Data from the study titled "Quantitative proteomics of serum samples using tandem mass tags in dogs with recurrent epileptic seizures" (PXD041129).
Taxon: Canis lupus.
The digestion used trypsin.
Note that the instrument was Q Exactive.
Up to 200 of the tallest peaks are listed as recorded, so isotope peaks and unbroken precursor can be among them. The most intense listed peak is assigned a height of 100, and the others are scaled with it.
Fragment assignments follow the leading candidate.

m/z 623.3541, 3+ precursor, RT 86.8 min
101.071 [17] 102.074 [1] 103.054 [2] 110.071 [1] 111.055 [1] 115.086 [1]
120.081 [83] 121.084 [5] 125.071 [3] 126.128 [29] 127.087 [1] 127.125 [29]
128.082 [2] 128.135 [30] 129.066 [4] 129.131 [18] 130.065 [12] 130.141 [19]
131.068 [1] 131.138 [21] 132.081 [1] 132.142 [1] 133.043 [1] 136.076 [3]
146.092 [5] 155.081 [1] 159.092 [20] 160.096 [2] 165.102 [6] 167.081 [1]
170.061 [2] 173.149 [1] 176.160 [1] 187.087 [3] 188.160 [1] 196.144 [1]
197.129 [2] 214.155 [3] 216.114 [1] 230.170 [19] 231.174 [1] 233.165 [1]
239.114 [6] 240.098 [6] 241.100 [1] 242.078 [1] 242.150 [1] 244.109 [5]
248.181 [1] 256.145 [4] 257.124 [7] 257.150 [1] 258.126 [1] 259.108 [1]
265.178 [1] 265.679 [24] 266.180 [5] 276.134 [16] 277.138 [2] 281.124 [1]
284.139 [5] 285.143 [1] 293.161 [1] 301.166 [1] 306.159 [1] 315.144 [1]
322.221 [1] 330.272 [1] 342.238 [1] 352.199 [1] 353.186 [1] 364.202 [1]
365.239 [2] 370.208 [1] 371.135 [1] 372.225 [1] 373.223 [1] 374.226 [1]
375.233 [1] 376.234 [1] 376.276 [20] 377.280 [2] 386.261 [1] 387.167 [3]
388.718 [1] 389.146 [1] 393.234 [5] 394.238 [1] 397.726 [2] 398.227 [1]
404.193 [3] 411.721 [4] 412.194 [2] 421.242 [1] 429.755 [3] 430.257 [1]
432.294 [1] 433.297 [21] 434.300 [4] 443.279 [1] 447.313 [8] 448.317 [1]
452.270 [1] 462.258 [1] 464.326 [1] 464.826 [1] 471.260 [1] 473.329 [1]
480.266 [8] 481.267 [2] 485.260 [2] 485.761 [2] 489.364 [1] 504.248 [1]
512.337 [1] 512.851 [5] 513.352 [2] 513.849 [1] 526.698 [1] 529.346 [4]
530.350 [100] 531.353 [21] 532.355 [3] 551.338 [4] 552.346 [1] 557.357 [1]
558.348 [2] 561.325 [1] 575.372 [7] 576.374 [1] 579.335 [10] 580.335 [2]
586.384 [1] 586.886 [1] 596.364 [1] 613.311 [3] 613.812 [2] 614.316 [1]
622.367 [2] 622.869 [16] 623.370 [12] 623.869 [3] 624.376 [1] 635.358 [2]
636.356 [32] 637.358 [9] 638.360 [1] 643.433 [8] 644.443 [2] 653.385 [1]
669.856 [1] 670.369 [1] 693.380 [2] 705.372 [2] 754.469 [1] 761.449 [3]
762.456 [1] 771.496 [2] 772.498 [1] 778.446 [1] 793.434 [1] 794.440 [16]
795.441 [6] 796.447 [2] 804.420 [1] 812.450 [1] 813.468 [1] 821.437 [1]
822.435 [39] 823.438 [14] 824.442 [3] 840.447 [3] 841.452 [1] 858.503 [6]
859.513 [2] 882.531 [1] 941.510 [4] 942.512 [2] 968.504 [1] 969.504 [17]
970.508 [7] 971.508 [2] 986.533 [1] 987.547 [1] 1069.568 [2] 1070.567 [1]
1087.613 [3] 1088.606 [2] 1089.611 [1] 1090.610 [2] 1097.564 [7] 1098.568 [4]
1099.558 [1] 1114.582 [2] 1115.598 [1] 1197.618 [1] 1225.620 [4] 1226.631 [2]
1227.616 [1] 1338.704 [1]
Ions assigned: 376.276 y(1), 433.297 y(2), 530.350 y(3), 265.679 y(3)^2, 643.433 y(4), 322.221 y(4)^2, 771.496 y(5), 393.234 b(1), 480.266 b(2), 579.335 b(3), 636.356 b(4), 822.435 b(5), 969.504 b(6), 1097.564 b(7), 1225.620 b(8), 1338.704 b(9), 512.337 y(3)-18, 754.469 y(5)-17, 882.531 y(6)-17, 462.258 b(2)-18, 561.325 b(3)-18, 804.420 b(5)-18, 365.239 a(1), 452.270 a(2), 551.338 a(3), 794.440 a(5), 941.510 a(6), 1069.568 a(7), 1197.618 a(8), 127.087 PG-28 internal, 155.081 PG internal, 214.155 QL-28 internal, 216.114 GW-28 internal, 242.150 QL internal, 244.109 GW internal, 257.124 QQ internal, 276.134 FQ internal, 370.208 QQL internal, 404.193 FQQ internal, 101.071 Imm-Q, 120.081 Imm-F, 136.076 Imm-Y, 159.092 Imm-W, 230.170 cleaved tag, 126.128 reporter, 127.125 reporter, 128.135 reporter, 129.131 reporter, 130.141 reporter, 131.138 reporter, 102.074 Imm-Q+i, 121.084 Imm-F+i, 132.142 reporter+i, 160.096 Imm-W+i, 231.174 cleaved tag+i, 258.126 QQ internal+i, 266.180 y(3)^2+i, 277.138 FQ internal+i, 377.280 y(1)+i, 394.238 b(1)+i, 434.300 y(2)+i, 481.267 b(2)+i, 531.353 y(3)+i, 532.355 y(3)+2i, 552.346 a(3)+i, 580.335 b(3)+i, 637.358 b(4)+i, 638.360 b(4)+2i, 772.498 y(5)+i, 795.441 a(5)+i, 796.447 a(5)+2i, 823.438 b(5)+i, 824.442 b(5)+2i, 942.512 a(6)+i, 970.508 b(6)+i, 971.508 b(6)+2i, 1070.567 a(7)+i, 1098.568 b(7)+i, 1226.631 b(8)+i
Suggested sequence: (tmt)-YSVGWFQQLPGK(tmt)
Certainty: 0.99
PTMs: a TMT 6/10/11-plex tag on the N-terminus and a TMT 6/10/11-plex tag on K12 | Theoretical neutral mass: 1867.0398 Da | Mass error: +0.4 ppm | Stretches of unproven order: none